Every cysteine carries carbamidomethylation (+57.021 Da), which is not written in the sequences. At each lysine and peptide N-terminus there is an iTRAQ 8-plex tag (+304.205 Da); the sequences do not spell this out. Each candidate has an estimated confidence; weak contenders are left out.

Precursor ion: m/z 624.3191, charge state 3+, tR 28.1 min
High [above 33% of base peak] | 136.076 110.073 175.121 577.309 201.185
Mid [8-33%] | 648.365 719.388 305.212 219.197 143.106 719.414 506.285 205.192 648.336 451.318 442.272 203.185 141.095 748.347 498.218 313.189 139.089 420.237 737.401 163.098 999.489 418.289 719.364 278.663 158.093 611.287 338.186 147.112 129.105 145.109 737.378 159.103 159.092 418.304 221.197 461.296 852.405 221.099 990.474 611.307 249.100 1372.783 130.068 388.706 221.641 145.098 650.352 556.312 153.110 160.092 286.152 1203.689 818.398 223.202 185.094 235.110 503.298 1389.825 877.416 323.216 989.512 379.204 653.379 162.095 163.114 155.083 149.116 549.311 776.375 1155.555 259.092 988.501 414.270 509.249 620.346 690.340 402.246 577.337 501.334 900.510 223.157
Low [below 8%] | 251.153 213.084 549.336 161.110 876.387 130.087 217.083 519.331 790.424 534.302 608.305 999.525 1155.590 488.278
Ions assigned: {"imm. H": 110.073, "imm. Y": 136.076, "y1-NH3+": 158.093, "y1+": 175.121, "cleaved tag": 305.212, "y2+": 338.186, "b2-H2O+": 488.278, "y3+": 498.218, "b2+": 506.285, "a3+": 549.336, "y4+": 611.287, "b4+": 648.365, "b5+": 719.388, "y5+": 748.347, "y7+": 989.512}
Ranked matches:
- SNAAAYLQHLCYR [99%]
PTMs: only the fixed ones
Formula: C75[13C]7H127N24[15N]O23S
Calculated mass: 1869.9463 Da
Intensity explained: 29%
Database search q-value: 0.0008
Organism: Felis catus

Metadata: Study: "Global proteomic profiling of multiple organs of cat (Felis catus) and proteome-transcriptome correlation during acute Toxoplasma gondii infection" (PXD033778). The sample is from Felis catus. Experimental condition: time: 7 days post-infection. Cleavage enzyme: trypsin. Measured on TripleTOF 5600.